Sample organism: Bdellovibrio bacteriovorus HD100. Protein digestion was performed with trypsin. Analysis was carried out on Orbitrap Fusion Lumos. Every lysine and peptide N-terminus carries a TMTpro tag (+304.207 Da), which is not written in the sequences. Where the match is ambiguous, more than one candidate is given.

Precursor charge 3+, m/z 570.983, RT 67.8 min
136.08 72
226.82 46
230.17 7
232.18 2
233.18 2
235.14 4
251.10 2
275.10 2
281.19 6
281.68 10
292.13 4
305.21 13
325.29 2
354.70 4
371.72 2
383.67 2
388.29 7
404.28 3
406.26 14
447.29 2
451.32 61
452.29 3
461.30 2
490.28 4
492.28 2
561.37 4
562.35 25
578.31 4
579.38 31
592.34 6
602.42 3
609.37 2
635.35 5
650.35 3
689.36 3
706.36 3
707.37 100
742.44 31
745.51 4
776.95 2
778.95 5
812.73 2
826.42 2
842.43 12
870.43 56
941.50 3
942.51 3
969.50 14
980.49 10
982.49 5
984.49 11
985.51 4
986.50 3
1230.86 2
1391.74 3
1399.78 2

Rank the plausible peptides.
TWDYVYQK (0.99)

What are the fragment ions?
immonium Y at 136.08, y2-NH3^2 at 281.68, internal-YQ at 292.13, tag ion at 305.21, y3^2 at 371.72, b1 at 406.26, y1 at 451.32, y2-H2O at 561.37, y2-NH3 at 562.35, y2 at 579.38, b2 at 592.34, b3-H2O at 689.36, b3 at 707.37, y3 at 742.44, a4 at 842.43, b4 at 870.43, b5 at 969.50

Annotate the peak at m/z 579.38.
The ion at m/z 579.38 is y2, corresponding to the last 2 residues (QK), charge 1+.

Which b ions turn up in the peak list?
b1, b2, b3, b4 and b5.

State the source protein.
Adventurous gliding motility protein U (Bd2374, Q6MKL4), residues 284 to 291.